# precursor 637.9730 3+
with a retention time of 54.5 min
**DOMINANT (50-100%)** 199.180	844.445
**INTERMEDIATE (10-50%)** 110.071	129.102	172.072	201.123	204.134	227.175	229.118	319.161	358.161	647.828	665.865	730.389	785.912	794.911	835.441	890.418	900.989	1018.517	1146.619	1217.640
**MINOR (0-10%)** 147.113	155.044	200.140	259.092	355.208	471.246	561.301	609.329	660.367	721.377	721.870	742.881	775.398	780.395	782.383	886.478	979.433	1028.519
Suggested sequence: unidentified
Measured neutral mass: 1910.897 Da

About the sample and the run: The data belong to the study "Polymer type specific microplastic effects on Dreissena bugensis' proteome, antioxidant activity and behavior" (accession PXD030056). This sample is of Dreissena rostriformis bugensis origin. Quagga mussels (Dreissena bugensis) were exposed for nine days to microplastic particles of polyamide, polyethylene terephthalate, polystyrene or polylactic acid, or to ground mussel shell as a natural particle control. Behaviour, antioxidant enzyme activity and the digestive gland proteome were compared between exposure groups. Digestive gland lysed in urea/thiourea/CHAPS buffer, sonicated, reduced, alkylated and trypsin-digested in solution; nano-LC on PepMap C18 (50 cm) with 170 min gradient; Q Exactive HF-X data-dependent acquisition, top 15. Conditions of this sample: material: digestive gland. Digestion of the proteins employed trypsin. Instrument for these spectra: Q Exactive HF-X.